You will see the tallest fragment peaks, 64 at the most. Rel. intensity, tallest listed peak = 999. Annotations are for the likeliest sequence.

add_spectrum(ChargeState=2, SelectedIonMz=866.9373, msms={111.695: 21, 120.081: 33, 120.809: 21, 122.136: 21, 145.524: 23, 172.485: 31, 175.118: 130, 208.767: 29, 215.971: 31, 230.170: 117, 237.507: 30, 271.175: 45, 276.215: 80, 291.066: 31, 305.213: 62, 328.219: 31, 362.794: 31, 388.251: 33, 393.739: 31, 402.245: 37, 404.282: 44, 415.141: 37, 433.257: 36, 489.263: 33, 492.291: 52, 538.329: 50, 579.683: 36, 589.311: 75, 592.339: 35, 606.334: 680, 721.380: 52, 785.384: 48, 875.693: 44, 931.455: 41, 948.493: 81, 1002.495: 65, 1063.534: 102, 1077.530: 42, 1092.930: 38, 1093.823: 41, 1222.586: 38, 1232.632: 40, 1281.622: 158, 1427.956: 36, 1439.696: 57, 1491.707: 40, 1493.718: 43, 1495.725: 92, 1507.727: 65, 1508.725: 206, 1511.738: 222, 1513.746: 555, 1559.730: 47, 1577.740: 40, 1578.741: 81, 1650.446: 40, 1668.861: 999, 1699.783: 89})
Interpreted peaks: 175.118 is y1+ | 492.291 is y4+ | 606.334 is y5+ | 948.493 is y8+ | 1077.530 is y9+ | 1281.622 is y11+ | 785.384 is b4+ | 271.175 is y2-NH3+ | 589.311 is y5-NH3+ | 931.455 is y8-NH3+ | 592.339 is b3-CH4SO+ | 721.380 is b4-CH4SO+ | 1063.534 is b7-CH4SO+ | 120.081 is F immonium | 305.213 is whole tag
What it could be:
1. [TMTpro]-M[Oxidation]GFENIDNGFLR - high
Mods: a TMTpro tag on the N-terminus and oxidation on M1
Chemical formula: C70[13C]7H118N18[15N]2O23S
Error: +1.5 ppm
Matched intensity: 31%
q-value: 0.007
Source protein: Peroxisomal acyl-coenzyme A oxidase 2 (Acox2, Q9QXD1)

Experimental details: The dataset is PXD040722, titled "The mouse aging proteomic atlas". The sample analysed here came from Mus musculus. Sample details: strain: C57BL/6J; genotype: wild type; mixed in run: ages 6, 15, 24 and 30 months. The proteins were cleaved with trypsin. The data come from Orbitrap Fusion Lumos.